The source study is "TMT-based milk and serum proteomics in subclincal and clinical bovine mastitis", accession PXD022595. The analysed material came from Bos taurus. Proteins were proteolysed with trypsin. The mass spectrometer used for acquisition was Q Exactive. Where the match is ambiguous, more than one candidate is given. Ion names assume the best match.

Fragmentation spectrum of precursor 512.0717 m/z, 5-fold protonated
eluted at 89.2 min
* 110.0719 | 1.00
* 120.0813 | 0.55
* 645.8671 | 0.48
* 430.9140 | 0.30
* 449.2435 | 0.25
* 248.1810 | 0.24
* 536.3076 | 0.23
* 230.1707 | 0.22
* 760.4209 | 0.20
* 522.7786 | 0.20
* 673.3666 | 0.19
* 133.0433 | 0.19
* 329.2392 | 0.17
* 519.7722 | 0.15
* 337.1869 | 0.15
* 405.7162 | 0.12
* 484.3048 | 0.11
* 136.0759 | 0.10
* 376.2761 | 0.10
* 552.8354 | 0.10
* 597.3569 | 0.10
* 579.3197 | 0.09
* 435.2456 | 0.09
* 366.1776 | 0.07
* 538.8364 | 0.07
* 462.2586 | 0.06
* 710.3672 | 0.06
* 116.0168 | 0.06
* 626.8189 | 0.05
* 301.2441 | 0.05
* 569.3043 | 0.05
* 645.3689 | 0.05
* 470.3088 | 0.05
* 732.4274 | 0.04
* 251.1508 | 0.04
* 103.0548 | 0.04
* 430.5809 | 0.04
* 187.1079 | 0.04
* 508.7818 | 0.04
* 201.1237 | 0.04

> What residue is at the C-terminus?
K, that is, lysine.

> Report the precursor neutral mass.
From (m/z − 1.00728) × 5 we get 2555.322 Da.

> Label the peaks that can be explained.
376.2761 -> y1, 536.3076 -> y2, 673.3666 -> y3, 337.1869 -> y3^2, 405.7162 -> y4^2, 462.2586 -> y5^2, 519.7722 -> y6^2, 569.3043 -> y7^2, 626.8189 -> y8^2, 329.2392 -> b1, 597.3569 -> b4, 760.4209 -> b5, 449.2435 -> b6^2, 522.7786 -> b7^2, 579.3197 -> b8^2, 710.3672 -> b10^2, 301.2441 -> a1, 732.4274 -> a5, 251.1508 -> internal LH, 366.1776 -> internal DLH, 110.0719 -> imm H, 120.0813 -> imm F, 133.0433 -> imm C(cam), 136.0759 -> imm Y, 230.1707 -> intact tag

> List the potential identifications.
(tmt)-VPGNYHFLFDVDLHHC(cam)K(tmt)
How sure: 0.99

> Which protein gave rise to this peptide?
Protein HP-20 homolog (Q2KIT0), residues 110 to 126.

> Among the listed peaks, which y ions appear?
y1, y2, y3, y4, y5, y6, y7 and y8.

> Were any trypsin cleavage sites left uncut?
Count: 0.